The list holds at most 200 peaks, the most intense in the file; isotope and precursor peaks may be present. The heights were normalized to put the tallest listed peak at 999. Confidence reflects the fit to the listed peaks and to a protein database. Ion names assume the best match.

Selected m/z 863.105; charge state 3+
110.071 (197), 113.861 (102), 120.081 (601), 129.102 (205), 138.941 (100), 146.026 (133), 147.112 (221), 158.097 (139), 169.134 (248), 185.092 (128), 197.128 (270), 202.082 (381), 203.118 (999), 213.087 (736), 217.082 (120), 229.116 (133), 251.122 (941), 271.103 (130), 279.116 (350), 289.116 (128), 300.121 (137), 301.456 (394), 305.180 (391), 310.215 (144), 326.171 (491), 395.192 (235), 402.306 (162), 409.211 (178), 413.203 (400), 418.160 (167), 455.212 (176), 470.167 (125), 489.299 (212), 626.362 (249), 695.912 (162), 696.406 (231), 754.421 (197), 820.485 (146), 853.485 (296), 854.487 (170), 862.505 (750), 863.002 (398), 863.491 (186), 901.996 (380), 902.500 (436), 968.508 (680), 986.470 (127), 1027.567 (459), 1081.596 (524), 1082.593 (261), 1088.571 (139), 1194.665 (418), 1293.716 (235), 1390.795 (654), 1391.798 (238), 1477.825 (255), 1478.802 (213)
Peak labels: {"147.112": "y1", "305.180": "y3", "489.299": "y5", "626.362": "y6", "754.421": "y7", "853.485": "y8", "968.508": "y9", "1081.596": "y10", "1194.665": "y11", "1390.795": "y13", "695.912": "y13^2+", "1477.825": "y14", "279.116": "b2", "129.102": "y1-H2O", "251.122": "a2", "169.134": "int(PV-CO)", "185.092": "int(SP)", "197.128": "int(PV)", "202.082": "int(SN)", "217.082": "int(SE)", "229.116": "int(LD)", "271.103": "int(SNS-H2O)", "289.116": "int(SNS)", "110.071": "H immonium", "120.081": "F immonium", "854.487": "y8 isotope", "1082.593": "y10 isotope", "1391.798": "y13 isotope"}
Peptide candidates:
  FMSNSSEP(ox)DVSPVLLDVQHAISAK - very likely
Chemical formula: C112H179N29O39S | Theoretical neutral mass: 2586.2636 Da

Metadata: Taxonomy: Sus scrofa domesticus. Protein digestion was performed with trypsin. Acquisition: HCD on Q Exactive HF.